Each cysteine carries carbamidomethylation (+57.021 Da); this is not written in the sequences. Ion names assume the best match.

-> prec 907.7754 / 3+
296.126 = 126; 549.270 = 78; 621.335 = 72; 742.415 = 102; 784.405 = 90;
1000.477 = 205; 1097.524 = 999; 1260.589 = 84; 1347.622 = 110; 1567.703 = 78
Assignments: 621.34 y5, 784.41 y6 +Y, 1000.48 y8 +SE, 1097.52 y9 +P, 549.27 y9 2+, 1260.59 y10 +Y, 1347.62 y11 +S, 1567.70 y13 +GY, 742.42 b8
Proposed peptides: {"AGATTINLPDTVGYSYPSEYGELFR": 0.90}
Mods: none; Chemical formula: C123H181N29O41; Calculated mass: 2720.2970 Da; Matched intensity: 94%; Cleavages seen: 8 of 24; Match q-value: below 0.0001; Observed mass: 2720.304 Da; Order not fixed by the main ion series: A1-L8, P9-V12, G13-Y14, S18-E19, G21-R25

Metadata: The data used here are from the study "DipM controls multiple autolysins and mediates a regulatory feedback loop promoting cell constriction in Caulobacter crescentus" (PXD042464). The sample was prepared from Caulobacter vibrioides. Sample conditions: strain: NA1000 derivative; material: cells; extract: anti-FLAG co-immunoprecipitation after formaldehyde crosslinking. The protease used was trypsin. MS2 spectra: HCD, acquired on Q Exactive Plus.